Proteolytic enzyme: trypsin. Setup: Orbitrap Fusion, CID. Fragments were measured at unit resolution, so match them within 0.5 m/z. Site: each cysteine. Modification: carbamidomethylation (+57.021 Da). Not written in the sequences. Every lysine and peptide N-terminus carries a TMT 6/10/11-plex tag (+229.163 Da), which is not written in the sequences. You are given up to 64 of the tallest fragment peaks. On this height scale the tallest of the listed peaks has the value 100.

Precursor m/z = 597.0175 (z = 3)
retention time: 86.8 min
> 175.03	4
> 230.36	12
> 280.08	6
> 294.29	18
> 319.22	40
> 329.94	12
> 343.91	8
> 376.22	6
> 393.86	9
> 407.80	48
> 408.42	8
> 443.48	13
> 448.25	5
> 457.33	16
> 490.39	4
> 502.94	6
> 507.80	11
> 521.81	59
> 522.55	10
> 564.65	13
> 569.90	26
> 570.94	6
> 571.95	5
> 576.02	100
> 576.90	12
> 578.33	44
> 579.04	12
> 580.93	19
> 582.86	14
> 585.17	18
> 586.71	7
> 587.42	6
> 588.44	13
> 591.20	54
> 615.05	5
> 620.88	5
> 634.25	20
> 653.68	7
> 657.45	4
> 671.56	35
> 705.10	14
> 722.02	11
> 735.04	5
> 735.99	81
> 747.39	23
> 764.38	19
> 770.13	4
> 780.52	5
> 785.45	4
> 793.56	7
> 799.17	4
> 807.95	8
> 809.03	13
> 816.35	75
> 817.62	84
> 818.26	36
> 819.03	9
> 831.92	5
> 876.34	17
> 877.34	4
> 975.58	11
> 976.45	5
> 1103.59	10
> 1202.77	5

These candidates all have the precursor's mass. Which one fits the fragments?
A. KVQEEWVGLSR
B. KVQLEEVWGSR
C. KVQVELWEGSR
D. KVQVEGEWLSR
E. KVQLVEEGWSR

Option: C; peptide: KVQVELWEGSR. b and y ions matched: 10 for A, 12 for B, 20 for C, 15 for D and 14 for E.

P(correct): 0.99
Fragment annotation: y1 = 175.03, b1²⁺ = 294.29, y3 = 319.22, b2²⁺ = 343.91, b3²⁺ = 407.80, y4 = 448.25, b4²⁺ = 457.33, b5²⁺ = 521.81, b6²⁺ = 578.33, b1 = 587.42, prec-H2O³⁺ = 591.20, y5 = 634.25, b7²⁺ = 671.56, b8²⁺ = 735.99, y6 = 747.39, b9²⁺ = 764.38, b10-H2O²⁺ = 799.17, b10²⁺ = 807.95, y7 = 876.34, y7 M+1 = 877.34, y8 = 975.58, y8 M+1 = 976.45, y9 = 1103.59, y10 = 1202.77